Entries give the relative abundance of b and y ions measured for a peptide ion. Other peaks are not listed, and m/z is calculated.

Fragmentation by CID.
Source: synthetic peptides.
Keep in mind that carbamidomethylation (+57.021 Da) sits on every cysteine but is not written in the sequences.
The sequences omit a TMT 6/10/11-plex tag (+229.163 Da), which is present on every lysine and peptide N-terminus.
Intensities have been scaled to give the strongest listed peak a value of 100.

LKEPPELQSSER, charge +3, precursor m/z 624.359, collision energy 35
304.1616:1.0 y_2;
343.2543:8.0 b_1;
350.7597:18.0 b_2^2;
360.1878:2.0 y_6^2;
391.1936:2.0 y_3;
415.2810:100.0 b_3^2;
463.8074:25.0 b_4^2;
473.2354:6.0 y_8^2;
478.2256:9.0 y_4;
512.3338:3.0 b_5^2;
521.7618:19.0 y_9^2;
576.8551:56.0 b_6^2;
586.2831:2.0 y_10^2;
606.2842:10.0 y_5;
633.3971:12.0 b_7^2;
697.4264:28.0 b_8^2;
700.5121:5.0 b_2;
719.3682:21.0 y_6;
740.9424:6.0 b_9^2;
764.9120:11.0 y_11^2;
784.4584:6.0 b_10^2;
829.5547:22.0 b_3;
848.4108:27.0 y_7;
945.4636:14.0 y_8;
1042.5164:61.0 y_9;
1152.7029:1.0 b_6;
1171.5590:4.0 y_10;
1265.7870:1.0 b_7

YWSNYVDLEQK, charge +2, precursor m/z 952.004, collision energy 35
376.2757:13.0 y_1;
393.2336:22.0 b_1;
504.3343:25.0 y_2;
579.3129:18.0 b_2;
633.3769:18.0 y_3;
666.3448:11.0 b_3;
746.4610:100.0 y_4;
780.3878:24.0 b_4;
861.4879:36.0 y_5;
943.4511:18.0 b_5;
960.5563:13.0 y_6;
1042.5195:24.0 b_6;
1123.6196:17.0 y_7;
1157.5465:96.0 b_7;
1237.6626:15.0 y_8;
1270.6306:12.0 b_8;
1324.6946:28.0 y_9;
1399.6731:23.0 b_9;
1510.7739:24.0 y_10;
1527.7317:8.0 b_10

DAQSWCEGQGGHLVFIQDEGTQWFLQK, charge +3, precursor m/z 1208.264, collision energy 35
376.2757:17.2 y_1;
504.3343:13.8 y_2;
544.2928:10.3 b_3;
617.4184:17.2 y_3;
618.8505:10.3 y_8^2;
631.3249:10.3 b_4;
740.8853:6.9 y_10^2;
764.4868:41.4 y_4;
771.8333:82.8 b_12^2;
817.4042:20.7 b_5;
828.3753:58.6 b_13^2;
861.4567:10.3 y_12^2;
877.9095:51.7 b_14^2;
934.9908:13.8 y_13^2;
950.5661:44.8 y_5;
951.4437:100.0 b_15^2;
977.4348:13.8 b_6;
984.5250:6.9 y_14^2;
1007.9858:58.6 b_16^2;
1041.0671:6.9 y_15^2;
1072.0150:20.7 b_17^2;
1078.6246:31.0 y_6;
1106.4774:41.4 b_7;
1109.5966:13.8 y_16^2;
1129.5286:75.9 b_18^2;
1138.1073:13.8 y_17^2;
1163.4989:34.5 b_8;
1166.6180:44.8 y_18^2;
1179.6724:27.6 y_7;
1194.0498:20.7 b_19^2;
1222.5605:10.3 b_20^2;
1230.6473:3.4 y_19^2;
1236.6938:27.6 y_8;
1259.1581:10.3 y_20^2;
1273.0844:6.9 b_21^2;
1291.5575:13.8 b_9;
1323.6793:3.4 y_21^2;
1337.1136:13.8 b_22^2;
1348.5790:17.2 b_10;
1365.7365:34.5 y_9;
1403.6947:6.9 y_22^2;
1405.6003:24.1 b_11;
1430.1533:6.9 b_23^2;
1480.7633:24.1 y_10;
1496.7343:6.9 y_23^2;
1503.6875:13.8 b_24^2;
1540.2504:13.8 y_24^2;
1542.6593:13.8 b_12;
1560.2296:6.9 b_25^2;
1608.8219:24.1 y_11;
1624.2589:3.4 b_26^2;
1639.7982:10.3 y_26^2;
1655.7434:10.3 b_13;
1721.9060:13.8 y_12;
1754.8118:6.9 b_14;
1868.9744:20.7 y_13;
1968.0428:10.3 y_14

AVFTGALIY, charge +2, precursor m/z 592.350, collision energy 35
295.1652:13.3 y_2;
547.3442:6.7 b_3;
776.4504:20.0 b_6;
889.5345:100.0 b_7

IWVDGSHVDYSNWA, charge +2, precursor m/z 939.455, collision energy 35
343.2543:13.6 b_1;
390.1772:3.4 y_3;
477.2092:4.5 y_4;
496.2170:2.3 y_8^2;
512.7743:29.5 b_7^2;
529.3336:11.4 b_2;
539.7331:5.7 y_9^2;
562.3085:13.6 b_8^2;
568.2438:1.1 y_10^2;
619.8220:100.0 b_9^2;
628.4020:12.5 b_3;
640.2725:6.8 y_5;
675.2914:2.3 y_12^2;
701.3536:96.6 b_10^2;
743.4290:97.7 b_4;
744.8697:97.7 b_11^2;
755.2995:12.5 y_6;
768.3311:8.0 y_13^2;
800.4504:14.8 b_5;
801.8911:35.2 b_12^2;
854.3679:8.0 y_7;
887.4824:43.2 b_6;
894.9308:22.7 b_13^2;
991.4268:15.9 y_8;
1024.5414:26.1 b_7;
1123.6097:48.9 b_8;
1135.4803:30.7 y_10;
1238.6367:28.4 b_9;
1250.5072:4.5 y_11;
1349.5757:4.5 y_12;
1401.7001:9.1 b_10;
1488.7321:2.3 b_11;
1535.6550:1.1 y_13

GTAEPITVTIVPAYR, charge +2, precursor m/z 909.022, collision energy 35
287.1917:3.0 b_1;
388.2393:12.0 b_2;
459.2765:18.0 b_3;
506.2722:25.0 y_4;
588.3190:71.0 b_4;
605.3406:12.0 y_5;
685.3718:7.0 b_5;
718.4246:6.0 y_6;
798.4559:17.0 b_6;
819.4723:20.0 y_7;
918.5407:7.0 y_8;
998.5720:11.0 b_8;
1019.5884:15.0 y_9;
1099.6196:8.0 b_9;
1132.6725:4.0 y_10;
1212.7037:11.0 b_10;
1229.7252:100.0 y_11;
1311.7721:28.0 b_11;
1358.7678:12.0 y_12;
1429.8049:10.0 y_13;
1530.8527:4.0 y_14;
1642.9253:5.0 b_14

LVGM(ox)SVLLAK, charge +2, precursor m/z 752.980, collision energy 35
343.2543:76.0 b_1;
376.2757:76.0 y_1;
442.3227:81.0 b_2;
447.3128:100.0 y_2;
499.3441:25.0 b_3;
560.3969:67.0 y_3;
581.8570:3.0 y_9^2;
646.3796:17.0 b_4;
673.4810:80.0 y_4;
733.4116:15.0 b_5;
772.5494:27.0 y_5;
832.4800:35.0 b_6;
859.5814:36.0 y_6;
945.5640:43.0 b_7;
1006.6168:11.0 y_7;
1058.6481:56.0 b_8;
1063.6383:59.0 y_8;
1129.6852:39.0 b_9;
1162.7067:51.0 y_9

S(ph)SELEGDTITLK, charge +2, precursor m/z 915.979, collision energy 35
376.2757:43.0 y_1;
397.1686:13.0 b_1;
484.2006:1.0 b_2;
489.3598:17.0 y_2;
590.4075:45.0 y_3;
613.2432:15.0 b_3;
674.3821:3.0 y_10^2;
703.4915:13.0 y_4;
726.3273:25.0 b_4;
804.5392:100.0 y_5;
855.3699:42.0 b_5;
919.5662:1.0 y_6;
976.5876:61.0 y_7;
1027.4182:49.0 b_7;
1105.6302:28.0 y_8;
1128.4659:1.0 b_8;
1218.7142:27.0 y_9;
1241.5500:4.0 b_9;
1342.5977:2.0 b_10;
1347.7568:8.0 y_10;
1434.7889:23.0 y_11;
1455.6818:8.0 b_11

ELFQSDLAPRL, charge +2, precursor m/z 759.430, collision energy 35
342.7056:1.0 y_6^2;
359.2128:10.0 b_1;
385.2558:5.0 y_3;
456.2929:18.0 y_4;
472.2969:11.0 b_2;
569.3770:86.0 y_5;
619.3653:9.0 b_3;
684.4039:8.0 y_6;
693.8826:22.0 b_10^2;
747.4238:5.0 b_4;
771.4359:3.0 y_7;
834.4559:3.0 b_5;
899.4945:7.0 y_8;
949.4828:100.0 b_6;
1046.5629:13.0 y_9;
1062.5669:9.0 b_7;
1133.6040:19.0 b_8;
1159.6470:12.0 y_10